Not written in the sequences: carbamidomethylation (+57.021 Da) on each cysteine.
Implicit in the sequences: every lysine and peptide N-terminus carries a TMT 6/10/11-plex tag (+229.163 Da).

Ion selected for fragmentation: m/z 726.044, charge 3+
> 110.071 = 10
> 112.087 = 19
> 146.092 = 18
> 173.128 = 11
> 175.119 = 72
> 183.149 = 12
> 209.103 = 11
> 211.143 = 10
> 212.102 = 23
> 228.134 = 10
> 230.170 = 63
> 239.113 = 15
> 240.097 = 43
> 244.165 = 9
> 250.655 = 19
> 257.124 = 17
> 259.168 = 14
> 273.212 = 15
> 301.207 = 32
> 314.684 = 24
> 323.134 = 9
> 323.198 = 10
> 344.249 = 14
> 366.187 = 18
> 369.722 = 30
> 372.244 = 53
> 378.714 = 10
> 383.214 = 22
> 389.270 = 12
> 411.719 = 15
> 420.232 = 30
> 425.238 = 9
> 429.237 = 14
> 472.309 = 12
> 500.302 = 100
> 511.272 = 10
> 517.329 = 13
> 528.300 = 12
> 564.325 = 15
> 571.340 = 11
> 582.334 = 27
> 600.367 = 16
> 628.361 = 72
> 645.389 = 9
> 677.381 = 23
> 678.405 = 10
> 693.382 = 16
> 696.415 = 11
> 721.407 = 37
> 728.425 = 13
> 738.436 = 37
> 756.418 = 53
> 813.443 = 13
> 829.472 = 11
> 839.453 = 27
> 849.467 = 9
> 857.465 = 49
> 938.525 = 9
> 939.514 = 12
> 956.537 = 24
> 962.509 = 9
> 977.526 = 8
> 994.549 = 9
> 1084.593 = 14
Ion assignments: 175.12 [y1 +R] | 301.21 [b1 +A] | 372.24 [b2 +A] | 500.30 [b3 +Q] | 628.36 [b4 +Q] | 756.42 [b5 +Q] | 857.47 [b6 +T] | 956.54 [b7 +V] | 1084.59 [b8 +Q] | 528.30 [y5-H3PO4] | 738.44 [y7-H3PO4] | 369.72 [y7-H3PO4(2+)] | 994.55 [y9-H3PO4] | 839.45 [b6-H2O] | 938.53 [b7-H2O] | 939.51 [b7-NH3] | 273.21 [a1] | 344.25 [a2] | 472.31 [a3] | 600.37 [a4] | 728.43 [a5] | 829.47 [a6] | 693.38 [precursor-H3PO4(3+)] | 183.15 [PL-CO internal] | 211.14 [PL internal] | 228.13 [VQ internal] | 257.12 [QQ internal] | 112.09 [imm. R-NH3] | 230.17 [tag ion]
Candidate: AAQQQTVQQQPLAGS(+79.97)RR
How sure: near certain, 99%
Next best: -
Formula: C84[13C]4H152N30[15N]O31P
Calculated monoisotopic mass: 2175.1113 Da
Explained intensity: 60%
Bonds covered: 9 of 16
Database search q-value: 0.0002
Precursor neutral mass: 2175.110 Da

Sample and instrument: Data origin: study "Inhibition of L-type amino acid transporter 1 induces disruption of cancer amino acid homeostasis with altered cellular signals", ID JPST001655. Origin (species): Homo sapiens. Protein digestion was performed with trypsin. For these measurements the instrument was Q Exactive.